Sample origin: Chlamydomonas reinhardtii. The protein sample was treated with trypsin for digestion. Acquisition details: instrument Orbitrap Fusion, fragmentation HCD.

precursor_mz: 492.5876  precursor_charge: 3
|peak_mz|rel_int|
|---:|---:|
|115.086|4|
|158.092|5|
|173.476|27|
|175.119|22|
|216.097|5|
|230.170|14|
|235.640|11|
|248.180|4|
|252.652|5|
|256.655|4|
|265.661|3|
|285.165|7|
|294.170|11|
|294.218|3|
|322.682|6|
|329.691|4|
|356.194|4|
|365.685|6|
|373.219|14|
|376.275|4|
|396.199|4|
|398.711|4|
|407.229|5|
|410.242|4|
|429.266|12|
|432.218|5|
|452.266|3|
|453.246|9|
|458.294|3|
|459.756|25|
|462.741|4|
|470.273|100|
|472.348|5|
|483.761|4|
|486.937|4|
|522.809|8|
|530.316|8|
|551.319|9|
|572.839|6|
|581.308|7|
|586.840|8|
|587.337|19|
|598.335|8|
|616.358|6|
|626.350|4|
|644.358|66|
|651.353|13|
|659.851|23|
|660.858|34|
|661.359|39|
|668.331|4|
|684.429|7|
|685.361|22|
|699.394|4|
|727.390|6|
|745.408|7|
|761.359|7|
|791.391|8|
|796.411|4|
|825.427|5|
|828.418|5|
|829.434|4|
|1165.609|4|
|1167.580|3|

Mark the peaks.
y(1)+ at 175.119, y(3)+ at 373.219, y(4)+ at 470.273, y(4)++ at 235.640, y(5)+ at 598.335, y(6)+ at 685.361, b(2)+ at 429.266, b(3)+ at 530.316, b(4)+ at 587.337, b(5)+ at 644.358, b(6)+ at 791.391, y(1)-NH3+ at 158.092, y(3)-NH3+ at 356.194, y(4)-H2O+ at 452.266, y(4)-NH3+ at 453.246, y(5)-NH3+ at 581.308, y(6)-NH3+ at 668.331, y(8)-CH4SO+ at 825.427, b(5)-H2O+ at 626.350, b(6)-CH4SO+ at 727.390, a(5)+ at 616.358, SQ internal at 216.097, whole tag at 230.170

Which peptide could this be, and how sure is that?
(tmt)-AQTGGM(ox)SQPPTR
Confidence: 0.99
Other contenders: -

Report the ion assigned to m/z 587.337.
The annotation at m/z 587.337 is b(4)+, which stands for the first 4 residues (AQTG), charge 1+.

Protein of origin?
SRCR domain-containing protein (CHLRE_10g423850v5, A0A2K3D9D1), residues 694 to 705.